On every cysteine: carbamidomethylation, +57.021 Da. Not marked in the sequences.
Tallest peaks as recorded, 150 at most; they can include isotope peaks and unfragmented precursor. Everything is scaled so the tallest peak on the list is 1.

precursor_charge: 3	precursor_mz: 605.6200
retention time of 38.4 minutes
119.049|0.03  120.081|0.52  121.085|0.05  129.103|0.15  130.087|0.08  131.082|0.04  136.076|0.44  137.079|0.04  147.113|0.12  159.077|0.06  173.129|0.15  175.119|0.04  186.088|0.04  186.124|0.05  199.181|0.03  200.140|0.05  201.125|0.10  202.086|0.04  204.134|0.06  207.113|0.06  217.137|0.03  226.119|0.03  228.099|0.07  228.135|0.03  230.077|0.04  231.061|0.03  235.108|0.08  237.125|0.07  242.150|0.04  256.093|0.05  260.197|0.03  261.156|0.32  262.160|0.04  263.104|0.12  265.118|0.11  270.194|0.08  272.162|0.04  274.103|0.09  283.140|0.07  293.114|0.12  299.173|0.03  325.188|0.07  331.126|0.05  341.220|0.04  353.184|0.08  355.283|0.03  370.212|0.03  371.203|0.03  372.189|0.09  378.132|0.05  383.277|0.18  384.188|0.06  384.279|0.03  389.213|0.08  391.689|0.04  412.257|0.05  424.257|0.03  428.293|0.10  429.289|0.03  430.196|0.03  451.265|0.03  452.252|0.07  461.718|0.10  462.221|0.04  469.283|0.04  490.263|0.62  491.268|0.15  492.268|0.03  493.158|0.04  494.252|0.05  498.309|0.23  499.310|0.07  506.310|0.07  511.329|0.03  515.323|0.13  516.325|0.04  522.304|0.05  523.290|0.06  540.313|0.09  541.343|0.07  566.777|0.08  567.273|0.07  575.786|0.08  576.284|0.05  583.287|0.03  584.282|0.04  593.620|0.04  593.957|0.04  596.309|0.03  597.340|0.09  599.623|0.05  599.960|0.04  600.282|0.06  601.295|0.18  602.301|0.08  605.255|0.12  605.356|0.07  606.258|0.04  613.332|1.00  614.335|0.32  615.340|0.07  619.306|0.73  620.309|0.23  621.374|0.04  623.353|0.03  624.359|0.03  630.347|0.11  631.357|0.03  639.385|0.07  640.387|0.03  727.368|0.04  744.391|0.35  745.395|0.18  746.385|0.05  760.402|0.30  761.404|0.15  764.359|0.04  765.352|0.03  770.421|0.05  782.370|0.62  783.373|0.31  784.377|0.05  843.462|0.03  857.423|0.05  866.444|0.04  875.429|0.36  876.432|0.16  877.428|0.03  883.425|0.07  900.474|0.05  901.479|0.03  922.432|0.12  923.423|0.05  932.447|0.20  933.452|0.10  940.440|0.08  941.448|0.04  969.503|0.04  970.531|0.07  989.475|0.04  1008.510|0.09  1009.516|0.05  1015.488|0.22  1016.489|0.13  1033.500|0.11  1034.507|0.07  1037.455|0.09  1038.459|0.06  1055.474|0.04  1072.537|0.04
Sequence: RLLDDFDGTYETQGGK, 0.90
Chemical formula: C78H119N21O29; Error: -5.6 ppm; Species: Homo sapiens; Stretches of unproven order: R1-L2
Annotated peaks: {"120.081": "immonium F", "121.085": "immonium F+i", "129.103": "y1-H2O", "130.087": "y1-NH3", "131.082": "y3²⁺", "136.076": "immonium Y", "137.079": "immonium Y+i", "147.113": "y1", "159.077": "int(GT)", "186.088": "int(QG)", "186.124": "y2-H2O", "204.134": "y2", "231.061": "int(DD)", "235.108": "int(DF-CO)", "237.125": "y5-NH3²⁺", "256.093": "int(DGT-H2O)", "261.156": "y3", "262.160": "y3+i", "263.104": "int(DF)", "265.118": "int(TY)", "270.194": "b2", "274.103": "int(DGT)", "293.114": "int(YE)", "355.283": "a3", "371.203": "y4-H2O", "372.189": "y4-NH3", "378.132": "int(DDF)", "383.277": "b3", "384.279": "b3+i", "389.213": "y4", "391.689": "y7²⁺", "461.718": "y9-H2O²⁺", "462.221": "y9-H2O²⁺+i", "490.263": "y5", "491.268": "y5+i", "492.268": "y5+2i", "493.158": "int(DDFD)", "498.309": "b4", "499.310": "b4+i", "596.309": "b5-NH3", "599.623": "parent-H2O³⁺", "599.960": "parent-H2O³⁺+i", "601.295": "y6-H2O", "602.301": "y6-H2O+i", "613.332": "b5", "614.335": "b5+i", "615.340": "b5+2i", "619.306": "y6", "620.309": "y6+i", "760.402": "b6", "761.404": "b6+i", "764.359": "y7-H2O", "782.370": "y7", "783.373": "y7+i", "784.377": "y7+2i", "857.423": "b7-H2O", "875.429": "b7", "876.432": "b7+i", "877.428": "b7+2i", "883.425": "y8", "922.432": "y9-H2O", "932.447": "b8", "933.452": "b8+i", "940.440": "y9", "941.448": "y9+i", "1015.488": "b9-H2O", "1016.489": "b9-H2O+i", "1033.500": "b9", "1034.507": "b9+i", "1037.455": "y10-H2O", "1038.459": "y10-H2O+i", "1055.474": "y10"}

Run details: Sample from Homo sapiens. Fragmentation | HCD.